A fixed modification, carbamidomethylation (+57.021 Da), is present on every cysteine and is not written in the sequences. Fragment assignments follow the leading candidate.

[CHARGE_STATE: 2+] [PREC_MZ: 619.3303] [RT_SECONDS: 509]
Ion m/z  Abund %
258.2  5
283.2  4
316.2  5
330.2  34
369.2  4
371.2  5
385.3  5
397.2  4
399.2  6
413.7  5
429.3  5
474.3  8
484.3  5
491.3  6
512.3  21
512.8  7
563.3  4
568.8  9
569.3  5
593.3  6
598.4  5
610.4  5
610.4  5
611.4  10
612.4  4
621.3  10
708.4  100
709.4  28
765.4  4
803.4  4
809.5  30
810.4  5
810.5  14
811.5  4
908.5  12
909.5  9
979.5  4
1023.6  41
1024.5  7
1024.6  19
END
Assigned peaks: 474.3 y4 | 611.4 y5 | 708.4 y6 | 809.5 y7 | 908.5 y8 | 1023.6 y9 | 568.8 y10^2 | 330.2 b3 | 429.3 b4 | 258.2 y2-NH3 | 385.3 y3-H2O | 593.3 y5-H2O | 512.3 b5-H2O or y9^2 | 612.4 y5 iso1 | 709.4 y6 iso1 | 810.4 y7 iso1 | 909.5 y8 iso1 | 1024.5 y9 iso1
Ranking:
1. TIDVTPHAQQK (99%)
Modifications: none | Calculated monoisotopic mass: 1236.6463 Da | Error: -0.2 ppm | Matched intensity: 72% | Bonds covered: 7 of 10 | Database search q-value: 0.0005 | Source protein: Vacuolar protein sorting-associated protein 27 (VPS27, P40343) | Neutral mass: 1236.646 Da | Residues the ladder does not order: A8-K11

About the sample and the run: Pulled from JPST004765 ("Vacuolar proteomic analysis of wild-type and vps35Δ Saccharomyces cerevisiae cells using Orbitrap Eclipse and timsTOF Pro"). Sample from Saccharomyces cerevisiae. Recorded for this sample: strain: BY4741; material: isolated vacuoles; genotype: vps35 deletion; time: stationary phase. Proteins were digested with trypsin. Fragment m/z values are accurate only to about 0.5.